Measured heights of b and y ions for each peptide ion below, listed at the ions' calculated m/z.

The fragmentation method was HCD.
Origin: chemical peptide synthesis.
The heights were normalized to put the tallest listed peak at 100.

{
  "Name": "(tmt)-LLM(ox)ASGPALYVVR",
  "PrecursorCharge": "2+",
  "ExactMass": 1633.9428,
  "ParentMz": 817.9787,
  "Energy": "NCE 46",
  "mz": [175.119, 274.187, 343.254, 373.256, 456.338, 536.319, 590.313, 603.374, 649.403, 674.411, 720.440, 761.443, 817.493, 818.464, 874.515, 961.547, 986.554, 1032.584, 1099.638],
  "ab": [81, 12, 100, 8, 44, 9, 3, 6, 5, 3, 2, 4, 9, 17, 18, 9, 4, 15, 1],
  "ann": ["y1", "y2", "b1", "y3", "b2", "y4", "y11^2", "b3", "y5", "b4", "y6", "b5", "y7", "b6", "y8", "y9", "b8", "y10", "b9"]
}

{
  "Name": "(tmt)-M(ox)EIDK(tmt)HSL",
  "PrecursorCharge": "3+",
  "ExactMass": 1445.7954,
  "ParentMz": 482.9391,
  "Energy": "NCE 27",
  "mz": [110.071, 132.102, 219.134, 356.193, 357.229, 414.742, 471.285, 506.248, 546.312, 614.842, 658.358, 713.451, 734.359, 828.478],
  "ab": [58, 12, 38, 19, 53, 5, 26, 18, 100, 62, 19, 4, 33, 5],
  "ann": ["Imm-H", "y1", "y2", "y3", "y4^2", "y5^2", "y6^2", "b2", "b5^2", "b6^2", "b7^2", "y4", "b4", "y5"]
}

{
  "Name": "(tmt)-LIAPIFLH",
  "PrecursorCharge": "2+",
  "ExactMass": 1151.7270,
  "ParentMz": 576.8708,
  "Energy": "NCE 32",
  "mz": [156.077, 269.161, 343.254, 416.229, 456.338, 527.375, 624.428, 626.366, 737.512, 884.581, 997.665],
  "ab": [100, 20, 10, 5, 16, 42, 5, 1, 33, 24, 8],
  "ann": ["y1", "y2", "b1", "y3", "b2", "b3", "b4", "y5", "b5", "b6", "b7"]
}

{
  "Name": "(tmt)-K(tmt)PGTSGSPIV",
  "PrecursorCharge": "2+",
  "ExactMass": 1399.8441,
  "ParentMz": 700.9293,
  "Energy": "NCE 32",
  "mz": [231.170, 328.223, 415.255, 465.295, 493.805, 537.321, 585.848, 587.428, 642.390, 814.430, 842.550, 929.582, 986.604, 1073.635],
  "ab": [6, 41, 3, 7, 11, 100, 14, 41, 78, 9, 1, 1, 3, 15],
  "ann": ["y2", "y3", "y4", "b5^2", "b6^2", "b7^2", "b8^2", "b1", "b9^2", "y9", "b4", "b5", "b6", "b7"]
}

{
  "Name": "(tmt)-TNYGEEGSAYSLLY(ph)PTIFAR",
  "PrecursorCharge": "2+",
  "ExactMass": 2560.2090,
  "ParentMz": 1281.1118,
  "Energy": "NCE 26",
  "mz": [175.119, 331.218, 393.224, 445.261, 607.356, 608.324, 704.409, 794.388, 923.431, 947.439, 1060.523, 1067.484, 1138.521, 1173.607, 1260.639, 1301.585, 1423.702, 1501.701, 1614.785, 1638.793, 1857.815],
  "ab": [23, 16, 37, 12, 11, 23, 100, 22, 42, 24, 14, 20, 19, 13, 29, 26, 16, 16, 20, 17, 33],
  "ann": ["y1", "b1", "y3", "b2", "y5", "b3", "y6", "b5", "b6", "y7", "y8", "b8", "b9", "y9", "y10", "b10", "y11", "b12", "b13", "y14", "b14"]
}

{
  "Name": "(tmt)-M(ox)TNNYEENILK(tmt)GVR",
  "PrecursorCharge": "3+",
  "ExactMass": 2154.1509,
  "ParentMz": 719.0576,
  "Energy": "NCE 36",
  "mz": [175.119, 274.187, 331.209, 344.737, 377.206, 401.279, 457.821, 478.253, 514.843, 579.364, 592.296, 643.885, 688.467, 706.339, 725.417, 782.438, 801.551, 839.460, 869.402, 889.984, 912.982, 914.635, 941.493, 991.027, 998.445, 1028.678, 1127.488, 1157.720, 1241.531, 1286.763, 1449.826, 1563.869],
  "ab": [41, 3, 19, 4, 7, 9, 9, 3, 41, 41, 4, 6, 13, 17, 12, 12, 23, 100, 7, 46, 3, 7, 4, 9, 9, 16, 6, 16, 4, 16, 9, 3],
  "ann": ["y1", "y2", "y3", "y4^2", "b1", "y5^2", "y6^2", "b2", "y7^2", "y8^2", "b3", "y9^2", "y4", "b4", "y10^2", "y11^2", "y5", "y12^2", "b5", "y13^2", "b11^2", "y6", "b12^2", "b13^2", "b6", "y7", "b7", "y8", "b8", "y9", "y10", "y11"]
}

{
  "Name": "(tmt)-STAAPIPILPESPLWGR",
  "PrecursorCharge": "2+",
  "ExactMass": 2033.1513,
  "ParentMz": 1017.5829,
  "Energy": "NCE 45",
  "mz": [175.119, 232.140, 317.202, 418.250, 489.287, 531.304, 560.324, 628.357, 657.377, 715.389, 770.461, 941.484, 980.598, 1054.568, 1264.705, 1474.842],
  "ab": [19, 9, 47, 74, 100, 2, 83, 14, 13, 21, 21, 13, 3, 3, 6, 2],
  "ann": ["y1", "y2", "b1", "b2", "b3", "y4", "b4", "y5", "b5", "y6", "b6", "y8", "b8", "y9", "y11", "y13"]
}

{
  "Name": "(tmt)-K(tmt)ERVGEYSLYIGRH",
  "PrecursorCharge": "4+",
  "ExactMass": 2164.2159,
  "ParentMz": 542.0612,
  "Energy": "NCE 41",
  "mz": [156.077, 241.645, 291.529, 312.178, 323.177, 343.559, 358.739, 369.199, 386.573, 436.790, 440.927, 469.938, 482.283, 507.633, 579.356, 618.689, 645.347, 660.887, 670.723, 704.403, 758.431, 760.945, 842.477, 845.463, 1008.526],
  "ab": [100, 6, 7, 3, 4, 5, 6, 68, 54, 6, 21, 46, 77, 16, 65, 4, 62, 31, 10, 95, 13, 37, 11, 3, 3],
  "ann": ["y1", "y4^2", "b3^3", "y2", "y5^2", "b5^3", "b2^2", "y3", "b6^3", "b3^2", "b7^3", "b8^3", "y4", "b9^3", "b6^2", "b12^3", "y5", "b7^2", "b13^3", "b8^2", "y6", "b9^2", "b10^2", "y7", "y8"]
}

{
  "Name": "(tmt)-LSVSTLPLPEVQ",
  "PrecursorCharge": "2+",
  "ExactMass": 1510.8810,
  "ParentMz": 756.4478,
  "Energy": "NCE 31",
  "mz": [147.076, 246.145, 343.254, 430.286, 472.240, 529.355, 585.324, 616.387, 682.377, 717.434, 830.518, 927.571, 1040.655, 1266.751, 1365.819],
  "ab": [25, 40, 5, 4, 92, 7, 2, 8, 13, 33, 100, 12, 83, 10, 3],
  "ann": ["y1", "y2", "b1", "b2", "y4", "b3", "y5", "b4", "y6", "b5", "b6", "b7", "b8", "b10", "b11"]
}

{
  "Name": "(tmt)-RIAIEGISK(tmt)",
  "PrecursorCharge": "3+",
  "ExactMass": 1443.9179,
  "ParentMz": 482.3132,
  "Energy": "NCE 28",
  "mz": [193.639, 232.158, 250.181, 285.700, 288.700, 317.210, 342.242, 376.276, 381.732, 386.271, 406.763, 435.274, 463.308, 491.816, 535.332, 570.393, 576.392, 633.413, 683.477, 762.456, 812.519, 869.541, 875.540, 982.625],
  "ab": [3, 3, 2, 7, 2, 1, 8, 17, 1, 1, 65, 30, 100, 37, 9, 2, 8, 35, 4, 8, 4, 6, 2, 2],
  "ann": ["b1^2", "y2^2", "b2^2", "b3^2", "y3^2", "y4^2", "b4^2", "y1", "y5^2", "b1", "b5^2", "b6^2", "y2", "b7^2", "b8^2", "b3", "y3", "y4", "b4", "y5", "b5", "b6", "y6", "b7"]
}

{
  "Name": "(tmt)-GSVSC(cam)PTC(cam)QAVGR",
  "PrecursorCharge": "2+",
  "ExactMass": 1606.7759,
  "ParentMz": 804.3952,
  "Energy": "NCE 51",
  "mz": [175.119, 232.140, 287.192, 331.209, 374.224, 402.246, 473.292, 530.305, 560.324, 690.335, 720.355, 791.383, 817.408, 888.436, 918.455, 1048.466, 1135.498],
  "ab": [60, 21, 49, 11, 100, 15, 71, 8, 70, 8, 56, 3, 2, 6, 4, 1, 2],
  "ann": ["y1", "y2", "b1", "y3", "b2", "y4", "b3", "y5", "b4", "y6", "b5", "y7", "b6", "y8", "b7", "y9", "y10"]
}

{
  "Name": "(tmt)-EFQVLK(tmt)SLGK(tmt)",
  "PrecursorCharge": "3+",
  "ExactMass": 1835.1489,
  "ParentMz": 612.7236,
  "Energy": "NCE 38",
  "mz": [359.213, 376.276, 433.297, 495.839, 506.281, 546.381, 552.381, 601.915, 602.379, 633.413, 634.340, 645.895, 665.945, 702.437, 730.948, 733.408, 739.479, 846.492, 990.671, 1103.755, 1202.824, 1203.750],
  "ab": [87, 23, 84, 44, 34, 41, 58, 49, 84, 100, 60, 50, 36, 36, 14, 51, 86, 31, 13, 7, 4, 4],
  "ann": ["b1", "y1", "y2", "y5^2", "b2", "y3", "y6^2", "y7^2", "b6^2", "y4", "b3", "b7^2", "y8^2", "b8^2", "b9^2", "b4", "y9^2", "b5", "y5", "y6", "y7", "b6"]
}

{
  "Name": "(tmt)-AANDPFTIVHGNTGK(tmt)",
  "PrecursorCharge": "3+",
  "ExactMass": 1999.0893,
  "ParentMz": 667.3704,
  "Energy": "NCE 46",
  "mz": [301.207, 372.244, 376.276, 421.738, 433.297, 486.287, 534.345, 601.314, 648.388, 698.367, 705.409, 842.468, 845.435, 941.537, 946.483],
  "ab": [13, 10, 8, 2, 12, 17, 8, 100, 6, 8, 20, 5, 8, 1, 5],
  "ann": ["b1", "b2", "y1", "y6^2", "y2", "b3", "y3", "b4", "y4", "b5", "y5", "y6", "b6", "y7", "b7"]
}

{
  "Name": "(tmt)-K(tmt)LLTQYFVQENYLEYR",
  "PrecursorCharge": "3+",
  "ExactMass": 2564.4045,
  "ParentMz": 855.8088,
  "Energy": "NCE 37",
  "mz": [175.119, 294.218, 338.182, 350.760, 407.302, 457.826, 467.225, 521.855, 580.309, 587.428, 603.387, 676.921, 700.512, 726.455, 743.372, 790.484, 813.596, 855.006, 857.415, 912.027, 914.644, 986.458, 993.559, 1042.703, 1114.516, 1196.154, 1213.585, 1352.834, 1360.653, 1451.903, 1523.717, 1651.775, 1752.823, 1865.907],
  "ab": [15, 11, 33, 22, 30, 29, 7, 100, 8, 9, 84, 53, 7, 21, 8, 10, 9, 10, 21, 7, 7, 22, 2, 13, 36, 3, 27, 6, 19, 3, 11, 3, 4, 1],
  "ann": ["y1", "b1^2", "y2", "b2^2", "b3^2", "b4^2", "y3", "b5^2", "y4", "b1", "b6^2", "b7^2", "b2", "b8^2", "y5", "b9^2", "b3", "b10^2", "y6", "b11^2", "b4", "y7", "b12^2", "b5", "y8", "b15^2", "y9", "b7", "y10", "b8", "y11", "y12", "y13", "y14"]
}